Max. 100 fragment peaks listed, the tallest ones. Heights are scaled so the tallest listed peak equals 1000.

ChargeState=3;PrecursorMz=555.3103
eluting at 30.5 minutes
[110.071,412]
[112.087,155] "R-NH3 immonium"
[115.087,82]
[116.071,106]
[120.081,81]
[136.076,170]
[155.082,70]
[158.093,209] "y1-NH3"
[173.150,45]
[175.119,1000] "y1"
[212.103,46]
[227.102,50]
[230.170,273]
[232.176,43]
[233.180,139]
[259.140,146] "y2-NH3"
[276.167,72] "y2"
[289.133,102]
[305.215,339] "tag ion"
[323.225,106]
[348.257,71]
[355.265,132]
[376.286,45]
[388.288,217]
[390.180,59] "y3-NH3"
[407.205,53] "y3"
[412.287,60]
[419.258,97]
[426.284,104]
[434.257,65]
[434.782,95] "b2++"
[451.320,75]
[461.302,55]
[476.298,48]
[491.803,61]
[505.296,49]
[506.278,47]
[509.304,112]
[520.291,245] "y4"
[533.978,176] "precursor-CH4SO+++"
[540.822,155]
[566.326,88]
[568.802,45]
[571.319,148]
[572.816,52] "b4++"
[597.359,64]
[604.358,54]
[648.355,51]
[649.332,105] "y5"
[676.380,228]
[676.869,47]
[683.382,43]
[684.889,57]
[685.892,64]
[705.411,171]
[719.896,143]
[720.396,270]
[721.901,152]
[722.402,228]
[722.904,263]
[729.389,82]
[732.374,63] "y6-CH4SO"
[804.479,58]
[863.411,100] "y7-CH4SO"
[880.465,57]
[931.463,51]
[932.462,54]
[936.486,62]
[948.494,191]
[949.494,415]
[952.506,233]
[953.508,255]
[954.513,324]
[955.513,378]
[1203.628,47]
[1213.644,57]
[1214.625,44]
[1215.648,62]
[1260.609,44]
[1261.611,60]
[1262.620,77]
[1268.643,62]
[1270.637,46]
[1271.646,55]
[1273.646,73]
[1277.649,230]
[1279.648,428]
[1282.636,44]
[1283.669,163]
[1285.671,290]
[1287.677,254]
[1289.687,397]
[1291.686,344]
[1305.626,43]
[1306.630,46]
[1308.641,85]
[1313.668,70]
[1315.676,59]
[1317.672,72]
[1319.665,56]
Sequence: [TMTpro]-K[TMTpro]MM[Oxidation]EIMTR [0.90]; else [TMTpro]-K[TMTpro]M[Oxidation]MEIMTR [0.10]
Too few site-determining ions to place the modification firmly.
Theoretical neutral mass: 1662.9116 Da; Precursor error: -1.5 ppm; Matched intensity: 21%; Cleavages seen: 6 of 7; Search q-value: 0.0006; Protein match: Small ribosomal subunit protein eS1 (RPS3A, P61247); Position in protein: 167-174; Taxon: Homo sapiens; Measured neutral mass: 1662.909 Da

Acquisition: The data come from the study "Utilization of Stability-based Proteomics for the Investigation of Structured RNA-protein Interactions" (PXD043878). Sampled organism(s): Homo sapiens. Recorded for this sample: strain: LNCaP; material: nuclear lysate. Peptides were generated by digestion with trypsin. Spectra were acquired by HCD fragmentation; the instrument was Orbitrap Exploris 480.